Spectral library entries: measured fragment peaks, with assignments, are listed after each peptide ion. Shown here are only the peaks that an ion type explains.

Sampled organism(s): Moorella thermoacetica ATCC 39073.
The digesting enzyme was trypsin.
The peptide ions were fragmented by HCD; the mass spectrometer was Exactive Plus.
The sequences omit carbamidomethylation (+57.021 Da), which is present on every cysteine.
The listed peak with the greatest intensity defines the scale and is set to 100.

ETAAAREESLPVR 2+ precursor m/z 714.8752
(112.0871,7.1) = imm. R-NH3
(157.1085,3.6) = y1-H2O
(158.0925,5.0) = y1-NH3
(169.1338,4.6) = internal PV-CO
(175.1189,93.6) = y1
(197.1285,9.7) = internal PV
(201.1230,9.0) = internal SL
(213.0870,4.6) = b2-H2O
(231.0971,3.9) = b2
(284.1257,4.8) = b3-H2O
(354.2127,33.3) = y3-NH3
(355.1611,4.0) = b4-H2O
(371.2413,18.9) = y3
(571.3533,20.6) = y5
(600.3118,8.5) = b6
(650.3545,46.5) = y12(2+)
(700.3917,10.0) = y6
(705.8715,100.0) = p-H2O(2+)
(729.3622,4.6) = b7
(829.4375,12.2) = y7
(858.3986,9.1) = b8
(945.4280,4.9) = b9
(968.5058,9.8) = y8-NH3
(1030.5222,14.2) = a10
(1039.5496,9.6) = y9-NH3
(1040.5084,13.2) = b10-H2O
(1058.5103,37.6) = b10
(1110.5870,7.7) = y10-NH3
(1226.6385,17.2) = a12
(1254.6393,19.4) = b12
How sure: very high, 99%

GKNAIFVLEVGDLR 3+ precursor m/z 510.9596
(120.0808,42.0) = imm. F
(158.0919,6.2) = y1-NH3
(175.1186,21.4) = y1
(185.1643,9.5) = internal VL-CO
(186.0870,2.7) = internal NA
(186.1230,5.6) = b2
(213.1597,4.5) = internal VL
(215.1385,8.7) = internal LE-CO
(219.1486,6.5) = internal FV-CO
(233.1646,6.8) = internal IF-CO
(243.1329,13.5) = internal LE
(247.1434,4.6) = internal FV
(261.1583,3.3) = internal IF
(271.1758,5.8) = y2-NH3
(288.2021,100.0) = y2
(299.1706,7.8) = internal NAI
(371.2025,3.6) = b4
(403.2307,5.2) = y3
(446.2351,3.3) = internal NAIF
(456.2916,3.4) = a5
(460.2499,37.9) = y4
(467.2606,3.5) = b5-NH3
(484.2869,8.6) = b5
(559.3190,43.6) = y5
(603.3607,3.6) = a6
(614.3296,4.0) = b6-NH3
(631.3549,17.3) = b6
(670.3518,8.5) = y6-H2O
(671.3382,2.8) = y6-NH3
(688.3605,41.8) = y6
(702.4249,3.2) = a7
(713.3988,4.7) = b7-NH3
(730.4222,21.1) = b7
(801.4437,23.9) = y7
(843.5066,3.8) = b8
(900.5099,3.6) = y8
(972.5443,4.2) = b9
How sure: very high, 98%